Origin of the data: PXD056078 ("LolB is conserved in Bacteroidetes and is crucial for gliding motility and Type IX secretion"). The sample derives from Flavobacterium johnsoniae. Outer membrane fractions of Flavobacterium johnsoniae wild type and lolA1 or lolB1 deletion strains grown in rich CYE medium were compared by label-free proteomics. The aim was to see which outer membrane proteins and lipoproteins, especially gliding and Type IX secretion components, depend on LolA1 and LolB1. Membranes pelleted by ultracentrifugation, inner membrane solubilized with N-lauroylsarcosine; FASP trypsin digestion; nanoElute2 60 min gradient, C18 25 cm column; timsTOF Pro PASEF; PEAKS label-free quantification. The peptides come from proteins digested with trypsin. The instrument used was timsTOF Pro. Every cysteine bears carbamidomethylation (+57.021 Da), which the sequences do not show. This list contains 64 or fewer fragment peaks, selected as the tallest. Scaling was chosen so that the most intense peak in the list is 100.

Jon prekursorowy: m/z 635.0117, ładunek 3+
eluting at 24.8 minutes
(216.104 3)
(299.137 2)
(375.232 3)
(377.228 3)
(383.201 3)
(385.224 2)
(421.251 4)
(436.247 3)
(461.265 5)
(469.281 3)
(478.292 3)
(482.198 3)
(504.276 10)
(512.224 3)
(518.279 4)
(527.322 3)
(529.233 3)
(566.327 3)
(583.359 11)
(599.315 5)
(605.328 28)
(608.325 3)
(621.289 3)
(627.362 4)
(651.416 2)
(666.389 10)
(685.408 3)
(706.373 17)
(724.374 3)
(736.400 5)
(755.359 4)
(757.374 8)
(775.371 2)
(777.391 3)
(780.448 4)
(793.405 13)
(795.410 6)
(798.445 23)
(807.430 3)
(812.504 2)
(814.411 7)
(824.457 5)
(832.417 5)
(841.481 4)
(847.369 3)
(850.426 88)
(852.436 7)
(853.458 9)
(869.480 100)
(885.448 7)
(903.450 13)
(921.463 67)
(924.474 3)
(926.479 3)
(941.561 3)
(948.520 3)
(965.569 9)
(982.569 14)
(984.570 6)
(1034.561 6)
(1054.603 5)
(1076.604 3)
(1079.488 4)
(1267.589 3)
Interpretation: KIVNQTNALAGSTTESLR (prob. 99%)
Modified residues: none; Monoisotopic mass: 1902.0171 Da; Matched intensity: 69%; Cleavages seen: 10 of 17; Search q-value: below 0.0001; Neutral mass: 1902.013 Da; Order not fixed by the main ion series: K1-Q5, T6-N7, S16-R18
Peak identities:
y3: 375.232
y4: 504.276
b5-NH3: 566.327
b5: 583.359
y5: 605.328
b6-H2O: 666.389
y6: 706.373
b7-H2O: 780.448
y7: 793.405
b7: 798.445
y8-H2O: 832.417
y8: 850.426
b8: 869.480
y9-H2O: 903.450
y9: 921.463
b9: 982.569
y10: 1034.561